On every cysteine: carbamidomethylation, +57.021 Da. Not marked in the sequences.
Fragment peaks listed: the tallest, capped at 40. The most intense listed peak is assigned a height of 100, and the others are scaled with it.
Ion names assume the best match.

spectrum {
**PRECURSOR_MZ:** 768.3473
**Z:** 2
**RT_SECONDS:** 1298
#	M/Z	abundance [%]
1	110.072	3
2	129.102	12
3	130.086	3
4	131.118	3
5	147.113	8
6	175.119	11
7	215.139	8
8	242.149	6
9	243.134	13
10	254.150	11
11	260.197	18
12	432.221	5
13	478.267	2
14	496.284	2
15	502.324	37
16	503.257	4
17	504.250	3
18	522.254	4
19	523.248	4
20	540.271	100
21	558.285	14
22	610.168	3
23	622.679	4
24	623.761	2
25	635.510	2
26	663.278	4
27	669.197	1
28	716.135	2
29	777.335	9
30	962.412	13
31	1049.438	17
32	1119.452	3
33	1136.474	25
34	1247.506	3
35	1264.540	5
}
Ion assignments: {"y1": 175.119, "b3-18": 254.150, "y4": 432.221, "y5": 503.257, "y12-18(2+)": 623.761, "y6": 663.278, "y7": 777.335, "y9": 962.412, "y10": 1049.438, "y11-17": 1119.452, "y11": 1136.474, "y12-17": 1247.506, "y12": 1264.540}
Ranking:
1. GTLQSSGQNCAGAER: 99%
Modifications: only the fixed ones
Elemental formula: C58H98N22O25S
Precursor error: +0.4 ppm
Explained intensity: 31%
Cleavages seen: 9 of 14
Residues the ladder does not order: G1-L3, G7-Q8, G12-E14

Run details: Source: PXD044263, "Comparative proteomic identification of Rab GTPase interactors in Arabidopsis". Sample species: Arabidopsis thaliana. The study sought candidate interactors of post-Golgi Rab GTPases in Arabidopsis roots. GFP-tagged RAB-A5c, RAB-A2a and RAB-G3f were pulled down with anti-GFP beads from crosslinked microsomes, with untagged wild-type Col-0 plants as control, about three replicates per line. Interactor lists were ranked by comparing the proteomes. The sample: strain: Col-0; material: roots; treatment: naphthyl acetic acid; dose: 5 µM; time: 3 days after treatment (17 days growth); medium: 0.3x Murashige and Skoog, 1% sucrose, liquid; extract: anti-GFP co-immunoprecipitation of crosslinked microsomes. Digestion was done with trypsin. The experiment used Q Exactive as its mass spectrometer.